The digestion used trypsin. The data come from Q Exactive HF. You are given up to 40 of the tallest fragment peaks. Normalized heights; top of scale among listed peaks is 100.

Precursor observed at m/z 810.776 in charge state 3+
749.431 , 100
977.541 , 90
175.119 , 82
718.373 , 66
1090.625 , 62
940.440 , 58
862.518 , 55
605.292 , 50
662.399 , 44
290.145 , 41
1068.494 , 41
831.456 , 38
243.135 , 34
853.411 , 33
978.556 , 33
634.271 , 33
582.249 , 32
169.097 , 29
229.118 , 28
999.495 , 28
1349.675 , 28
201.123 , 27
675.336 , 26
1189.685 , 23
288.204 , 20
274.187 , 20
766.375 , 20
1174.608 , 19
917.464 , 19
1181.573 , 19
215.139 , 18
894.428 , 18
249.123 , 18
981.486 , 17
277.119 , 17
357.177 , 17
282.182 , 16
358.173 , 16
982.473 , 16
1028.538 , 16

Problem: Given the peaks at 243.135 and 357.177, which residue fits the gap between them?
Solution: The step is 114.042; asparagine (N) has residue mass 114.043 and matches it.

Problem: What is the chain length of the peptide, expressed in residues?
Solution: The peptide has 21 residues.

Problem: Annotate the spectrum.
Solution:
  749.431 y6
  977.541 y8
  175.119 y1
  1090.625 y9
  862.518 y7
  662.399 y5
  831.456 y14(2+)
  243.135 b2
  229.118 int LD
  999.495 b9
  201.123 int IS
  1189.685 y10
  288.204 y2
  215.139 a2
  981.486 b9-H2O
  357.177 b3
  982.473 b9-NH3

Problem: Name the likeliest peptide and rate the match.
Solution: IENLDALTELEVLDISFNLLR
Certainty: 99%
Likely interfering peptide: EFVEEFIWPAIQSSALYEDR/3 at m/z 810.39, with b2 277.119, y2 290.145, y4 582.249, b5 634.271, y6 766.375, y7 853.411, b7 894.428, y8 940.440, y9 1068.494, y10 1181.573, y12 1349.675